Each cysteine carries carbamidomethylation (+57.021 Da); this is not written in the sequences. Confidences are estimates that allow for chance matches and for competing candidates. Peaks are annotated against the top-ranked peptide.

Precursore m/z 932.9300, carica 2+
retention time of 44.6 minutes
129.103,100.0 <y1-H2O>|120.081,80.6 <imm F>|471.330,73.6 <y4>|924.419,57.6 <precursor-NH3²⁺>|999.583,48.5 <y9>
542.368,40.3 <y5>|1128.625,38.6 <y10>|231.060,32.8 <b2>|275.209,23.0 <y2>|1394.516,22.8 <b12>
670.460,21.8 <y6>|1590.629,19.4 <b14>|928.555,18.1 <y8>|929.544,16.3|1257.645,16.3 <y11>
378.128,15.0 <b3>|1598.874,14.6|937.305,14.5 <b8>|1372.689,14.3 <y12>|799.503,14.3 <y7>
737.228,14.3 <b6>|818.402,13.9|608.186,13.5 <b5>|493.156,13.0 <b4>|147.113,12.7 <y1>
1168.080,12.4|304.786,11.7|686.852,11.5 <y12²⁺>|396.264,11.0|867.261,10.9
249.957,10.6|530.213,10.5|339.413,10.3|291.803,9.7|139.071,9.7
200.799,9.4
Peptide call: DDFDDEEAEEKAPVKK, probability 99%
Mods: none
Formula: C79H121N19O33
Theoretical neutral mass: 1863.8374 Da
Precursor mass error: +4.3 ppm
Matched intensity: 83%
Bonds covered: 13 of 15
Protein: Nucleophosmin (NPM1, P06748)
Location: 179-194
Protein's organism: Homo sapiens
Neutral mass: 1863.845 Da
Residues whose order the peaks leave open: P13-V14

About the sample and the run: Sample origin: Homo sapiens. Conditions of this sample: strain: MCF7; material: cell line. Spectra were acquired by HCD fragmentation.